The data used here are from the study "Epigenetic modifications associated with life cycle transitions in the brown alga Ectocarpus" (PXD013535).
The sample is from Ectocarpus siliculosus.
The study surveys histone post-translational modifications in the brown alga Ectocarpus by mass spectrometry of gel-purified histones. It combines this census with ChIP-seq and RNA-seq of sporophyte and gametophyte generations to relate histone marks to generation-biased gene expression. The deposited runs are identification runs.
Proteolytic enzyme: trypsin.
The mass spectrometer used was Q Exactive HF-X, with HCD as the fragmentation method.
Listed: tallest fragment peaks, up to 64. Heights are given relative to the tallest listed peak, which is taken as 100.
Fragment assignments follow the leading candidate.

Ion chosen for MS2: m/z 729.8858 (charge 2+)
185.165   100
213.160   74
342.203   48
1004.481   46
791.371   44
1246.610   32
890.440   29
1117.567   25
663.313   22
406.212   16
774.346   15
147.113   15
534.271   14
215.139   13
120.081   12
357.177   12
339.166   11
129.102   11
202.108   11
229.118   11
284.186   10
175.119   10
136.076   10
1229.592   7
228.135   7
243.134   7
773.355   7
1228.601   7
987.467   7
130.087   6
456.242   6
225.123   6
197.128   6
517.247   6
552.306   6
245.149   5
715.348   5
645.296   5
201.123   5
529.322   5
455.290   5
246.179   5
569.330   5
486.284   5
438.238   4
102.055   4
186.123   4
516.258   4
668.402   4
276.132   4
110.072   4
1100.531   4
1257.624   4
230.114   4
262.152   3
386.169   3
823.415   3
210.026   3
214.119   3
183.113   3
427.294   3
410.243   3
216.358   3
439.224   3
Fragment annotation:
mz,ion
147.113,y1 +K
246.179,y2 +V
406.212,y3 +C[Carbamidomethyl]
534.271,y4 +Q
663.313,y5 +E
791.371,y6 +Q
890.440,y7 +V
1004.481,y8 +N
1117.567,y9 +L
1246.610,y10 +E
213.160,b2 +LV
342.203,b3 +E
455.290,b4 +L
569.330,b5 +N
668.402,b6 +V
129.102,y1-H2O
130.087,y1-NH3
516.258,y4-H2O
517.247,y4-NH3
773.355,y6-H2O
774.346,y6-NH3
1100.531,y9-NH3
1228.601,y10-H2O
1229.592,y10-NH3
552.306,b5-NH3
185.165,a2
427.294,a4
186.123,int NV-CO
201.123,int VE-CO
214.119,int NV
215.139,int EL-CO
225.123,int EL-H2O
228.135,int LN
229.118,int VE
243.134,int EL
339.166,int ELN-H2O
357.177,int ELN
386.169,int QEQ
456.242,int VELN
102.055,Imm-E
First choice: LVELNVQEQC[Carbamidomethyl]VK (high, 99%)
Modified residues: carbamidomethylation on C10 | Molecular formula: C62H107N17O21S | Error: +1.5 ppm | Explained intensity: 83% | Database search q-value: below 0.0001 | Residues whose order the peaks leave open: L1-V2